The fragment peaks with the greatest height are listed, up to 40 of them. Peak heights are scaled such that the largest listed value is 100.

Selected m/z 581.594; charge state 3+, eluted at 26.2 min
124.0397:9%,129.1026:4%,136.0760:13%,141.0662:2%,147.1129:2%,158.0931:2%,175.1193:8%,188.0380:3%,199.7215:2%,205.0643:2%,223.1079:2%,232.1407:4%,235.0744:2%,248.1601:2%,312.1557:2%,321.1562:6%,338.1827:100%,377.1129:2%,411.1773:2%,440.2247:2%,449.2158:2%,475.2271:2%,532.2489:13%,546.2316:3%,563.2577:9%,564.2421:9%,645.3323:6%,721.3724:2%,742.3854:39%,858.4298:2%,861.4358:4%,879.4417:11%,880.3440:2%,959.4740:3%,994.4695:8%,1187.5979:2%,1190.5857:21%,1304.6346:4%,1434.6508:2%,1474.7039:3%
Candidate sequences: {"GM(+15.99)SM(+15.99)NPVDHPLGGGEGR": "very strong, 99%"}
Modified residues: oxidation on M2 and oxidation on M4 | Formula: C69H111N23O26S2 | Theoretical neutral mass: 1741.7512 Da | Share of listed intensity explained: 44% | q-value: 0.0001 | Source protein: Large ribosomal subunit protein uL2 (rplB, A0A0B7GXP4) | Position in protein: 222-238 | Order not fixed by the main ion series: G1-M2, S3-M4, P6-V7, G13-E15
Fragment annotation: 141.0662: b2-CH4SO; 158.0931: y1-NH3; 175.1193: y1; 205.0643: b2; 232.1407: y2; 235.0744: int(M(+15.99)S); 312.1557: int(PVD); 440.2247: y9++; 449.2158: int(PVDH); 475.2271: y5; 532.2489: y6; 645.3323: y7; 742.3854: y8; 861.4358: y9-H2O; 879.4417: y9; 994.4695: y10; 1190.5857: y12; 1304.6346: y13; 1434.6508: y14-NH3; 1474.7039: y15-CH4SO

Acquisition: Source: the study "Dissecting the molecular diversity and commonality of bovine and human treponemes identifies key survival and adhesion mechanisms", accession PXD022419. Experimental condition: organism: Treponema phagedenis; material: cell pellet. The digestion used trypsin. MS/MS acquired on Q Exactive.